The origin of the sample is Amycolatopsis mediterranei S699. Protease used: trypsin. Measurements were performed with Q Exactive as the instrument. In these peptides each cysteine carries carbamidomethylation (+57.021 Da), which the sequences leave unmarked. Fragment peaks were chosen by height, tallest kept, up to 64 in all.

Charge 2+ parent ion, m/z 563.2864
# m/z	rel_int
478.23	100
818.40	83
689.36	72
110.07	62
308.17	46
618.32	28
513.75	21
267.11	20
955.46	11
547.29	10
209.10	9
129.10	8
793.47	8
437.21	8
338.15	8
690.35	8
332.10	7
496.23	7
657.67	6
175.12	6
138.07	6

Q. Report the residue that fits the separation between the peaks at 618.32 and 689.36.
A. The gap amounts to 71.04; the matching residue is alanine (A) at residue mass 71.04.

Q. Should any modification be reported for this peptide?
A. No modification to report.

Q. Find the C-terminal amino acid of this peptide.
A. Arginine (R).

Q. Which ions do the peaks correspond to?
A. 478.23 = y9++, 818.40 = y8, 689.36 = y7, 110.07 = H immonium, 308.17 = b3, 618.32 = y6, 513.75 = y10++, 267.11 = internal-HE, 955.46 = y9, 547.29 = y5, 209.10 = internal-AH, 437.21 = b4, 338.15 = internal-AHE, 175.12 = y1

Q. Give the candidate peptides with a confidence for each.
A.
#1 VAHEAAGESVR | 0.99

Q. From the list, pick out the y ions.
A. y1, y5, y6, y7, y8, y9 and y10.

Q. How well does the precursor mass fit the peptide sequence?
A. theoretical_mz=563.2860; error=+0.7 ppm.